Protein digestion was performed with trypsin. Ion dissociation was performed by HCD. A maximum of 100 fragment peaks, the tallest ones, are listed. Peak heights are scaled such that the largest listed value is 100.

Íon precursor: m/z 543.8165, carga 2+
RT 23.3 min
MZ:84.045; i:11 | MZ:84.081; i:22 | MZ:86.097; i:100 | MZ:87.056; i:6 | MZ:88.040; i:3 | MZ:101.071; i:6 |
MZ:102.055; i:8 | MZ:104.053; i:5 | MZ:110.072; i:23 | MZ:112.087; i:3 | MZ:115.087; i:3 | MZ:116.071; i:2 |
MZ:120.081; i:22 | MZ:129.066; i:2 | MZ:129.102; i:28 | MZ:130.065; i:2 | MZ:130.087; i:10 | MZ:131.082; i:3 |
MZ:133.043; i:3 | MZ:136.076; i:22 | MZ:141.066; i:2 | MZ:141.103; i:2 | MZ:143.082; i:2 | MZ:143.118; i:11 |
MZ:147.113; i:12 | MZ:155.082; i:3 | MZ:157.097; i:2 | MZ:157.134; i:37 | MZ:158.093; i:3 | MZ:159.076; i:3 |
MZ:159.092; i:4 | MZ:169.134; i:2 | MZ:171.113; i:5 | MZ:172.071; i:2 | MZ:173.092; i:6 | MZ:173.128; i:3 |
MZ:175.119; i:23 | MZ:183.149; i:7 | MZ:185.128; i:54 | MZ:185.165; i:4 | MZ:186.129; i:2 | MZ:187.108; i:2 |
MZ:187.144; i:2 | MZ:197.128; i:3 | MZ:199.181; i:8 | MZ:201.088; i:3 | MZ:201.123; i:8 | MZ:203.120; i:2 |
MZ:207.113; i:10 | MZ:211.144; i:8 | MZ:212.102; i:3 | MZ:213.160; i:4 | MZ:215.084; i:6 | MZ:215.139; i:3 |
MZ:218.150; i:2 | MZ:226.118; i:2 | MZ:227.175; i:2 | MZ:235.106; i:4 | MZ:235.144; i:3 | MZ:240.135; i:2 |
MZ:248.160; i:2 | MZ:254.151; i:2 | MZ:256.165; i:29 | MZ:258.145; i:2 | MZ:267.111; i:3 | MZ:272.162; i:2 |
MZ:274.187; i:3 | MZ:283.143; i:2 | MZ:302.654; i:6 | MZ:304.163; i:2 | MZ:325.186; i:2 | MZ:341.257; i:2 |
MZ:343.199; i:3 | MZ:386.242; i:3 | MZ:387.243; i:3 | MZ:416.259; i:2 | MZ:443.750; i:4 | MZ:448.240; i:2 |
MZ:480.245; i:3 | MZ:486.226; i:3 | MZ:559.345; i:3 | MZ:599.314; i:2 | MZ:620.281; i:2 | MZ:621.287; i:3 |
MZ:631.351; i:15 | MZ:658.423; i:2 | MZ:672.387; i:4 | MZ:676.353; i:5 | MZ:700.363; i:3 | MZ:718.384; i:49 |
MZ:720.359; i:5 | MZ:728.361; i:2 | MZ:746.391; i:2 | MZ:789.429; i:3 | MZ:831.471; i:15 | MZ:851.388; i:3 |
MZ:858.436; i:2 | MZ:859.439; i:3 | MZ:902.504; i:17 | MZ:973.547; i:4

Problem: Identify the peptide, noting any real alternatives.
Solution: LAALSSGNVVR [99%]

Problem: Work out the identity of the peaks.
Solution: immonium L/I (86.10), b2 (185.13), y7 (718.38), a2 (157.13), b3 (256.17), y1 (175.12), y9 (902.50), y6 (631.35), y8 (831.47), LS internal (201.12), immonium N (87.06), y10 (973.55), y1-NH3 (158.09), AA-CO internal (115.09), LS-CO internal (173.13), immonium R-NH3 (112.09), y2 (274.19), AALS internal (343.20), ALS-H2O internal (254.15), AA internal (143.08), GN internal (172.07), ALS internal (272.16)

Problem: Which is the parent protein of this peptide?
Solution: Presequence protease, mitochondrial (EmuJ_000503400, A0A068Y645), residues 5 to 15.